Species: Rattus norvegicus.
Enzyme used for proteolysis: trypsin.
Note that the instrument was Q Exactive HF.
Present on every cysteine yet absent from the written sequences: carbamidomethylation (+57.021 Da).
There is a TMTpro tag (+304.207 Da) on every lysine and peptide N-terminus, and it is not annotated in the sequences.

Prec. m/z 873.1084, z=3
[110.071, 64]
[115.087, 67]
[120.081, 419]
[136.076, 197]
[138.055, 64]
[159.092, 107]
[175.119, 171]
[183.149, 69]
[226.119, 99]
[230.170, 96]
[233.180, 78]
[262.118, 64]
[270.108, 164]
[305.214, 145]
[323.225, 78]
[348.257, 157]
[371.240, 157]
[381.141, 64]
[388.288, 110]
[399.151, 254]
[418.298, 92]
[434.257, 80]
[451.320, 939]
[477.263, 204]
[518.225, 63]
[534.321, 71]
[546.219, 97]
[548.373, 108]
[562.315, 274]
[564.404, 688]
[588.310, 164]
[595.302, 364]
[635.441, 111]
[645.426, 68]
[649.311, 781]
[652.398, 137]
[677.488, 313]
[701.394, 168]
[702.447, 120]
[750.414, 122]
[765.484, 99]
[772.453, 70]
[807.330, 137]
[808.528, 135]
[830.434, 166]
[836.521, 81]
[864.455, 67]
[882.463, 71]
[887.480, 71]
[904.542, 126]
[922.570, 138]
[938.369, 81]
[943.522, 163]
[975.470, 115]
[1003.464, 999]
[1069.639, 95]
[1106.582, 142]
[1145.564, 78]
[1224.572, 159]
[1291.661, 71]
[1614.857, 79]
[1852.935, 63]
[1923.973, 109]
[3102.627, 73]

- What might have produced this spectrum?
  {"GDGDPQEPGDEFFNMLIK": "almost certain"}

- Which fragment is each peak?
  120.081 imm(F) | 226.119 int(PQ) | 262.118 int(FN) | 270.108 int(GDP) | 305.214 whole tag | 399.151 int(EPGD) | 451.320 y1 | 477.263 b2 | 546.219 int(PGDEF) | 564.404 y2 | 649.311 b4 | 677.488 y3 | 808.528 y4 | 922.570 y5 | 975.470 a7 | 1003.464 b7 | 1069.639 y6 | 1614.857 y11

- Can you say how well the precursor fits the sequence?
  m/z (calc) = 873.1082; error = +0.3 ppm.